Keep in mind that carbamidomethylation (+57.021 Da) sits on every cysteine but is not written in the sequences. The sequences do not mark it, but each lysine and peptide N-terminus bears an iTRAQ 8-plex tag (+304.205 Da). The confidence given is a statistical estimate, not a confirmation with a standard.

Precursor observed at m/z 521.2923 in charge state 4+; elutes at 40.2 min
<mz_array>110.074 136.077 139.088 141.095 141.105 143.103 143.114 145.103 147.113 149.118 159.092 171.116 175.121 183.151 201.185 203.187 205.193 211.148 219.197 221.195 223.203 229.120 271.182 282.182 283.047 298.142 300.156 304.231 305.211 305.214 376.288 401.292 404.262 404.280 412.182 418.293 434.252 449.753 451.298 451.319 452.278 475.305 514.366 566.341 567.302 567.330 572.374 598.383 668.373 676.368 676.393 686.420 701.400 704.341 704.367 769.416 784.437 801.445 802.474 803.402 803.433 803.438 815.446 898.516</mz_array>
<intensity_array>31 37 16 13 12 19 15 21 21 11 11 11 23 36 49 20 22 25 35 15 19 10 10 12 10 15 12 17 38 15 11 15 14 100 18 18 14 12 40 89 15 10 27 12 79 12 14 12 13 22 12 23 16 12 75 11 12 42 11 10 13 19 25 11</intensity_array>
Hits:
1. FDHVPLATPNGDILIR, 99%
PTMs: only the fixed ones | Formula: C88[13C]7H152N25[15N]O26 | Precursor mass error: -8.4 ppm | Intensity explained: 25% | Backbone bonds with an ion: 8 of 15 | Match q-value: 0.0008 | Protein's organism: Felis catus
Peak annotations: 110.07 immonium H | 175.12 y1+ | 282.18 internal-PLA | 305.21 cleaved tag | 401.29 y3+ | 452.28 b1+ | 514.37 y4+ | 567.30 b2+ | 676.37 a3+ | 686.42 y6+ | 704.37 b3+ | 803.44 b4+

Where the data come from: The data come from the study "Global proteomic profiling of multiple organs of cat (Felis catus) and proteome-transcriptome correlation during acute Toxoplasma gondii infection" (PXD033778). Taxon: Felis catus. The proteins had been digested by trypsin. Data were collected on TripleTOF 5600.